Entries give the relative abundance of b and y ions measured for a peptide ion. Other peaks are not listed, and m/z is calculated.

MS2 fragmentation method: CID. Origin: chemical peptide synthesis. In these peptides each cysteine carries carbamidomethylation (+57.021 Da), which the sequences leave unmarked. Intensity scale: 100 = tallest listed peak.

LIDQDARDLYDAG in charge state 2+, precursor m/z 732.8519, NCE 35
227.175 2 b2
262.103 3 y3
342.202 2 b3
406.717 2 b7++
425.167 6 y4
464.230 2 b8++
470.261 2 b4
520.772 5 b9++
538.251 1 y5
585.288 4 b5
602.304 10 b10++
619.768 3 y11++
653.278 2 y6
656.325 3 b6
659.817 100 b11++
676.310 3 y12++
695.336 32 b12++
809.379 3 y7
812.426 6 b7
880.416 5 y8
927.453 5 b8
995.443 3 y9
1040.537 29 b9
1123.501 2 y10
1203.600 24 b10
1238.528 9 y11
1318.627 3 b11

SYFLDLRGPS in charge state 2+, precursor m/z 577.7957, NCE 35
203.103 7 y2
251.103 29 b2
260.124 16 y3
398.171 51 b3
416.225 31 y4
448.237 1 b7++
452.748 86 y8++
476.748 2 b8++
511.255 38 b4
525.274 48 b9++
529.309 35 y5
534.280 6 y9++
626.282 20 b5
644.336 100 y6
739.366 15 b6
757.420 74 y7
895.467 52 b7
904.489 94 y8
952.489 16 b8

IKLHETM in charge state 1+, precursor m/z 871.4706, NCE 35
251.106 6 y2
355.270 2 b3
380.149 19 y3
492.329 33 b4
517.208 53 y4
621.372 100 b5
630.292 54 y5
722.420 88 b6
758.387 8 y6

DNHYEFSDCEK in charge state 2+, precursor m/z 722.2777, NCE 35
230.077 2 b2
276.155 3 y2
330.125 1 b5++
367.136 20 b3
393.160 1 y6++
436.186 18 y3
530.199 14 b4
539.213 2 y8++
551.213 82 y4
607.743 100 y9++
638.245 19 y5
649.225 2 b10++
659.242 16 b5
664.764 60 y10++
785.313 25 y6
806.310 9 b6
893.342 5 b7
914.356 49 y7
1008.369 12 b8
1077.419 53 y8
1168.400 3 b9
1214.478 6 y9
1297.443 7 b10

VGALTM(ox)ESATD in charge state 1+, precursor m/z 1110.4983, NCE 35
522.204 4 y5
589.301 14 b6
669.240 12 y6
718.344 54 b7
770.287 26 y7
805.376 32 b8
876.413 100 b9
883.371 9 y8
954.408 12 y9
977.461 97 b10
1011.430 7 y10

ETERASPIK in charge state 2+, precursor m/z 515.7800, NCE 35
147.113 9 y1
222.644 1 y4++
231.098 5 b2
258.163 5 y5++
258.624 4 b4++
260.197 4 y2
294.143 1 b5++
336.214 12 y6++
337.659 5 b6++
357.250 32 y3
360.140 8 b3
386.185 40 b7++
400.735 9 y7++
442.727 14 b8++
444.282 22 y4
451.259 69 y8++
516.241 2 b4
587.278 14 b5
671.420 12 y6
674.310 38 b6
771.363 25 b7
800.462 9 y7
884.447 100 b8
901.510 10 y8